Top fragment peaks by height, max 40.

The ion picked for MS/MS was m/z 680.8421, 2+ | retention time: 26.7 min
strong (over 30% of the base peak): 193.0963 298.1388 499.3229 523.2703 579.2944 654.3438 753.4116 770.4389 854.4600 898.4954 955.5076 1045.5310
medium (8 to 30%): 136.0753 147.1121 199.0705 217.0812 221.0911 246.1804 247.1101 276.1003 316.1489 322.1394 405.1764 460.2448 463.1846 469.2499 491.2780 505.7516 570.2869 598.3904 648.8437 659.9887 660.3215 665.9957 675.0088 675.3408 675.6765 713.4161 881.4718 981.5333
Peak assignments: y1 +K (147.11); y2 +V (246.18); y5 +PGV (499.32); y6 +V (598.39); y7 +D (713.42); y8 +G (770.44); y9 +Q (898.50); y10 +M[+15.9949] (1045.53); y10++ (523.27); b2 +DT (217.08); b3 +V (316.15); b4 +M[+15.9949] (463.18); y8-NH3 (753.41); y9-NH3 (881.47); y10-CH4SO (981.53); b2-H2O (199.07); b3-H2O (298.14); p-CH4SO++ (648.84); VM[+15.9949] internal (247.11); M[+15.9949]Q internal (276.10)
Rank 1: DTVM[+15.9949]QGDVPGVVK
P(correct): 99%
Chemical formula: C57H97N15O21S | Calculated monoisotopic mass: 1359.6704 Da | Precursor mass error: -0.6 ppm | Bond coverage: 9 of 12 | Measured neutral mass: 1359.670 Da

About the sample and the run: Proteolysis was carried out with trypsin. The fragmentation method was HCD, and the measurements were made on LTQ Orbitrap.